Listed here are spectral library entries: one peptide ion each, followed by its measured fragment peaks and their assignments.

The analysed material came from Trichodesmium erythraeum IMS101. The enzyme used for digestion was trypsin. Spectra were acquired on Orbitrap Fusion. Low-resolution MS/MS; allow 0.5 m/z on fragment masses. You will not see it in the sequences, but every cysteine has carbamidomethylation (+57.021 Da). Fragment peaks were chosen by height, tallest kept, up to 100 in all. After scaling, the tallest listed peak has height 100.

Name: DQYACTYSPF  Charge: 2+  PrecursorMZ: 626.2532
129.02	2	?
130.16	2	?
133.01	11	?
136.03	25	imm. Y
136.97	4	?
157.00	8	?
159.06	3	?
165.99	3	y1
175.06	6	?
185.06	7	?
199.03	2	?
207.11	2	?
217.06	4	?
226.07	3	b2-H2O
227.04	7	b2-NH3
228.01	2	?
234.06	2	?
235.02	5	?
237.06	3	?
241.97	3	?
243.76	3	?
244.07	23	b2
245.08	4	?
253.08	6	?
262.05	4	?
262.76	3	?
263.07	100	y2
264.07	9	?
264.42	3	?
264.98	2	?
286.00	3	?
288.05	3	?
304.08	2	?
311.14	2	?
313.11	2	?
315.02	3	?
315.54	2	?
320.16	3	?
330.10	2	?
332.98	3	?
334.14	5	?
336.04	3	?
350.08	11	y3
351.07	3	y3 iso1
352.11	2	?
359.05	3	?
362.04	3	?
372.13	3	?
375.05	3	?
387.07	2	?
389.14	5	b3-H2O
390.06	3	?
390.99	4	?
395.07	3	?
397.13	3	?
404.09	2	?
405.15	4	?
407.06	22	b3
408.12	5	b3 iso1
417.18	4	?
431.15	2	?
433.17	3	?
443.11	4	?
444.11	5	?
449.08	3	?
461.10	5	b4-NH3
462.07	2	?
478.11	9	b4
479.08	2	b4 iso1
484.09	4	?
494.11	5	?
495.16	4	?
501.68	11	?
502.22	18	?
503.21	5	?
512.08	3	?
513.17	3	y4
530.27	28	?
531.20	5	?
544.18	5	?
547.22	21	?
548.27	2	?
571.21	3	?
577.14	3	?
613.20	2	?
620.09	2	b5-H2O
639.31	6	?
662.26	7	?
667.34	16	?
668.35	4	?
719.28	3	?
763.29	13	?
764.31	2	?
769.24	3	?
813.34	3	?
876.34	7	?
1002.35	3	?
1048.50	8	?
1049.41	3	?
1211.47	4	?
Estimated confidence: confident

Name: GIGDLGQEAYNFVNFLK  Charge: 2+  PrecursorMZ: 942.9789
143.04	67	a2
171.07	31	b2
183.29	18	?
186.07	17	?
227.13	29	?
228.11	25	b3
239.15	39	?
241.05	27	?
260.13	28	y2
273.93	19	?
286.03	67	?
298.03	18	?
332.13	17	?
335.99	18	?
343.10	97	b4
344.10	29	?
345.07	22	?
346.98	20	?
354.15	29	?
361.11	19	?
369.16	20	?
398.07	19	?
400.08	22	?
407.19	59	y3
411.11	29	?
425.18	25	?
428.20	68	a5
438.10	27	b5-H2O
455.01	18	?
458.17	19	?
460.09	17	?
468.17	19	?
477.06	24	?
485.18	21	a6
488.14	27	?
496.13	22	?
500.22	17	?
510.98	19	?
521.23	100	y4
522.24	29	y4 iso1
530.22	19	?
543.16	20	?
553.06	21	?
553.75	17	?
572.17	21	?
572.64	20	?
594.49	20	?
595.24	32	?
600.10	17	?
605.43	22	?
620.26	55	y5
621.27	31	?
624.30	22	b7-NH3
625.08	18	?
641.12	21	b7
676.64	26	?
689.74	21	?
697.08	25	?
705.35	19	?
723.25	18	?
733.92	17	?
739.72	20	?
752.23	18	b8-H2O
759.10	18	?
766.17	19	?
767.35	32	y6
768.27	21	?
776.33	26	?
783.91	19	?
793.30	18	?
801.38	18	?
823.42	19	b9-H2O
824.21	27	?
834.27	26	?
857.64	18	?
875.33	23	?
881.42	40	y7
882.54	22	y7 iso1
895.17	20	?
907.29	23	?
929.36	19	?
953.50	18	?
957.18	19	?
1001.74	20	?
1006.48	17	?
1028.48	18	?
1044.49	57	y8
1045.33	32	y8 iso1
1046.31	24	?
1051.61	18	?
1096.37	22	?
1099.43	32	?
1115.52	30	y9
1116.50	67	?
1117.50	24	?
1153.41	17	?
1159.49	17	?
1193.14	20	?
1245.56	32	?
1542.43	17	?
Estimated confidence: confident

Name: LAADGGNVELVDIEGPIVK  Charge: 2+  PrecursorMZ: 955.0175
185.01	21	b2
201.09	19	?
211.10	23	?
226.02	24	?
227.06	15	?
244.01	12	?
268.16	11	?
296.19	12	?
297.19	11	?
301.10	29	?
310.18	19	?
311.17	14	?
314.13	38	?
315.11	26	?
339.16	14	?
341.11	11	?
344.02	17	?
351.09	10	?
354.10	11	?
355.05	15	?
371.11	12	b4
372.17	19	?
398.05	17	?
399.03	21	?
409.14	36	?
410.16	39	b5-H2O
414.07	11	?
415.10	12	?
423.17	28	?
424.10	17	?
427.18	100	?
428.16	59	?
439.15	19	?
441.12	23	?
442.22	15	?
456.28	22	y4
457.20	23	a6
467.17	12	b6-H2O
471.09	11	?
483.18	21	?
496.19	18	?
512.23	18	?
513.28	70	y5
514.27	25	y5 iso1
523.27	48	?
524.17	17	?
536.13	12	?
540.23	31	?
541.26	62	?
550.30	14	?
554.17	19	?
555.24	19	?
569.06	11	?
582.17	15	b7-NH3
599.16	14	b7
609.23	11	?
624.37	11	?
626.22	13	?
635.09	17	?
642.33	23	y6
643.37	18	?
652.21	19	?
687.30	11	?
698.20	14	b8
699.13	17	?
715.30	13	?
734.76	12	?
738.34	11	y7-NH3
745.89	11	?
755.43	25	y7
756.27	19	?
773.24	16	?
776.89	23	?
784.27	11	?
792.23	14	?
795.38	17	?
803.42	19	?
817.54	25	?
869.34	11	?
870.29	42	y8
871.39	39	?
906.42	29	?
928.32	13	?
969.48	31	y9
970.40	30	?
971.36	11	?
975.79	12	?
1003.99	12	?
1007.46	11	?
1043.16	19	?
1074.76	16	?
1082.58	16	y10
1083.56	19	?
1084.41	18	?
1208.59	13	?
1211.60	43	y11
1212.56	30	y11 iso1
1213.35	15	?
1216.44	11	?
1311.79	15	?
Estimated confidence: confident